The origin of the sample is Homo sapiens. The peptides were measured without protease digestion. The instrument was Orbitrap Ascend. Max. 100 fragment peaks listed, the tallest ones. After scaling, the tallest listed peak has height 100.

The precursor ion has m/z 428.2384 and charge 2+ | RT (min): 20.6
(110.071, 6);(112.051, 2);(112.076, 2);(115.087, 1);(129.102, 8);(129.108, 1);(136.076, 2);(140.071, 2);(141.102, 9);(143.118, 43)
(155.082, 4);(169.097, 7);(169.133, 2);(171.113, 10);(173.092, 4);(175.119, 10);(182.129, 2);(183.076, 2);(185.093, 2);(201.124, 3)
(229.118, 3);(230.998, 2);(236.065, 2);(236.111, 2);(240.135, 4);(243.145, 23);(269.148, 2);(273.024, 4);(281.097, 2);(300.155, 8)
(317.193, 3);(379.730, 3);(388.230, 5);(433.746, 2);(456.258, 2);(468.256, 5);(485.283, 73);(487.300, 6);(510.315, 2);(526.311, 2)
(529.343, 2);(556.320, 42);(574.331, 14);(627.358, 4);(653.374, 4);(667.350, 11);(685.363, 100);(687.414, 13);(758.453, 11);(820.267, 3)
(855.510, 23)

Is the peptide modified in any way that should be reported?
No modifications to list.

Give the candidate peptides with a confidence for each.
AVEAPAAAR
Assignment confidence: confident, 99%

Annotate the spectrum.
141.102: internal AP-CO, 143.118: a2+, 169.097: internal AP, 171.113: b2+, 175.119: y1+, 201.124: internal VE-CO, 229.118: internal VE, 240.135: internal APA, 243.145: y5++, 300.155: b3+, 317.193: y3+, 388.230: y4+, 468.256: y5-NH3+, 485.283: y5+, 556.320: y6+, 667.350: y7-H2O+, 685.363: y7+

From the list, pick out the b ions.
b2 and b3.

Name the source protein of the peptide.
Zinc finger CCCH-type with G patch domain-containing protein (ZGPAT, Q8N5A5), residues 89 to 97.

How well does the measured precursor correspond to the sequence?
Taking 428.2378 as the calculated m/z, the error equals +1.4 ppm.